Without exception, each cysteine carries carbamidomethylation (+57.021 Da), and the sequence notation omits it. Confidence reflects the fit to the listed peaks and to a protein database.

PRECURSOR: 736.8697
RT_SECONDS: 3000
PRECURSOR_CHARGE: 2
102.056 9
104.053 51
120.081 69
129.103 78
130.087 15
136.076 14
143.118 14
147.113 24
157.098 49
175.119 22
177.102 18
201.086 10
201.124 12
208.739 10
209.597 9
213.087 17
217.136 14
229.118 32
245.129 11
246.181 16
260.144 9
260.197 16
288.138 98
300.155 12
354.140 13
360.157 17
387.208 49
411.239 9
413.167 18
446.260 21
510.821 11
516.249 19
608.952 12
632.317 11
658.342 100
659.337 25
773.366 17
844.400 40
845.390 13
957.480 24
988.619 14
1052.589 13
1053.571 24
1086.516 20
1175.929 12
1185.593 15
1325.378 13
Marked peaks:
147.11: y1 +K
246.18: y2 +V
446.26: y4 +AE
658.34: y6 +PD
773.37: y7 +D
844.40: y8 +A
957.48: y9 +L
1086.52: y10 +E
1185.59: y11 +V
157.10: b1 +[+43.0058]-L
288.14: b2 +M
387.21: b3 +V
516.25: b4 +E
130.09: y1-17
129.10: a1
260.14: a2
201.09: int. AE
201.12: int. VE-28
213.09: int. DP
229.12: int. VE
300.16: int. LAD
360.16: int. MVE
413.17: int. PDAE
102.06: E immonium
104.05: M immonium
Suggested sequence: [+43.0058]-LMVELADPDAEVK (prob. 90%)
Modifications: carbamylation on the N-terminus
Formula: C63H105N15O23S
Matched intensity: 68%
Stretches of unproven order: P8-D9, A10-E11

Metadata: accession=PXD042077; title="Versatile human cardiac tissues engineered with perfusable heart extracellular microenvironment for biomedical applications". Sample source (organism): Sus scrofa domesticus. The sample was digested using trypsin. Recorded with HCD fragmentation (instrument: Q Exactive HF).